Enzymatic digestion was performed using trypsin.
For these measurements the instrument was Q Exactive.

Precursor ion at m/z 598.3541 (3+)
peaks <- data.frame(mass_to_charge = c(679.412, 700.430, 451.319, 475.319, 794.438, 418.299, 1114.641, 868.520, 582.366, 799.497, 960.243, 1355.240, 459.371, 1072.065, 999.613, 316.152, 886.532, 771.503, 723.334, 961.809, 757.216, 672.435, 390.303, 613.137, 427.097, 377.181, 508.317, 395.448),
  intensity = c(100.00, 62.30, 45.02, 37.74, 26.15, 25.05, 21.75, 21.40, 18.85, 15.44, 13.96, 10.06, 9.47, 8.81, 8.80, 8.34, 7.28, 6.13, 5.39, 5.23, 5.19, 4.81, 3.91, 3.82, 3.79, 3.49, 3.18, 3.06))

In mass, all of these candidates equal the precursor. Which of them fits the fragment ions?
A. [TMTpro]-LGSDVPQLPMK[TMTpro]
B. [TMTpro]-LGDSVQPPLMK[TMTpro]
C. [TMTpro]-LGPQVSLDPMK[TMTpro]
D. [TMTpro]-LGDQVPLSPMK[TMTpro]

Choice C, [TMTpro]-LGPQVSLDPMK[TMTpro]. The matched b and y ions number 6 for A, 4 for B, 11 for C and 6 for D.

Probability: 99%
What each peak is: 679.412 is y3; 700.430 is b4; 451.319 is y1; 475.319 is b2; 794.438 is y4; 418.299 is b1; 1114.641 is b8; 868.520 is b6-H2O; 582.366 is y2; 799.497 is b5; 999.613 is b7; 316.152 is int SLD; 886.532 is b6; 771.503 is a5; 672.435 is a4; 390.303 is a1